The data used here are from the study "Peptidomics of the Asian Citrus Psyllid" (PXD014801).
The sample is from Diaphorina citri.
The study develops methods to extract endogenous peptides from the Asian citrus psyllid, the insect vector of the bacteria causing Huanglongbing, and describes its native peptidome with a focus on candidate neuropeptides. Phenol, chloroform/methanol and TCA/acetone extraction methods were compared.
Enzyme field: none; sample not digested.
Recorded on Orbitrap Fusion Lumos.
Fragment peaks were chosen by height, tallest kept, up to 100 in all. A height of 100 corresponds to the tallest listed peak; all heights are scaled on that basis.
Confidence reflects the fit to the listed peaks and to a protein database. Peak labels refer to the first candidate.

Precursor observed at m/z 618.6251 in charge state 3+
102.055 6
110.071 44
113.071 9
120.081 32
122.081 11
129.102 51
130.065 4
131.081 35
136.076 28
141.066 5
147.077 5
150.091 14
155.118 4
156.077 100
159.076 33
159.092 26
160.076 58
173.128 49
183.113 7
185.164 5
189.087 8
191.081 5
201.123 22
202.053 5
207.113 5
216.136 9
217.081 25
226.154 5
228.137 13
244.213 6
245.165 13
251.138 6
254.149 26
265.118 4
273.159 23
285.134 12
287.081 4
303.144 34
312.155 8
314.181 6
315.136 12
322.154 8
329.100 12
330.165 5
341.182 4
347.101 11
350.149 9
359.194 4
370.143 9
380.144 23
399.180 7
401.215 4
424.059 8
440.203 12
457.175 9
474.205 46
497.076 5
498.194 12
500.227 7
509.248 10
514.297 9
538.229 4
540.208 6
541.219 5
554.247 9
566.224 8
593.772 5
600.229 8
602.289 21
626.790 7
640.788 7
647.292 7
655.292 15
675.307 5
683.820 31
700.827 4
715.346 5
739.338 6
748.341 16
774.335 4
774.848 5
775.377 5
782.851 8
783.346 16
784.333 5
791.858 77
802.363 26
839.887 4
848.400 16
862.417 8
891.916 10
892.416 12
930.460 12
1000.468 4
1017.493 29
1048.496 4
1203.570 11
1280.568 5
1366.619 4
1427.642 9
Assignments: 156.077 y1+, 303.144 y2+, 440.203 y3+, 554.247 y4+, 655.292 y5+, 802.363 y6+, 930.460 y7+, 1017.493 y8+, 509.248 y8++, 1203.570 y9+, 602.289 y9++, 683.820 y10++, 748.341 y11++, 791.858 y12++, 848.400 y13++, 891.916 y14++, 159.076 b2+, 359.194 b4+, 285.134 y2-H2O+, 1000.468 y8-NH3+, 593.772 y9-NH3++, 675.307 y10-NH3++, 739.338 y11-H2O++, 782.851 y12-H2O++, 783.346 y12-NH3++, 839.887 y13-NH3++, 141.066 b2-H2O+, 254.149 b3-H2O+, 341.182 b4-H2O+, 131.081 a2+, 173.128 internal SI-CO, 183.113 internal SI-H2O, 189.087 internal SE-CO, 201.123 internal SI, 216.136 internal SK, 217.081 internal SE, 312.155 internal ISE-H2O, 322.154 internal YW-CO, 330.165 internal ISE, 350.149 internal YW, 380.144 internal SEY, 399.180 internal NHF, 500.227 internal FTNH, 566.224 internal SEYW, 102.055 imm(E), 110.071 imm(H), 120.081 imm(F), 136.076 imm(Y), 159.092 imm(W), 892.416 y14++ M+1
First choice: ASISEYWSKFTNHFH
Confidence in the match: confident, 99%
Calculated monoisotopic mass: 1852.8533 Da; Precursor mass error: +0.1 ppm; Bonds covered: 14 of 14; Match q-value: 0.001; Source protein: Uncharacterized protein LOC108253501 (LOC108253501, A0A1S4ELN8); Residues: 23-37; Measured neutral mass: 1852.853 Da; Residues the ladder does not order: none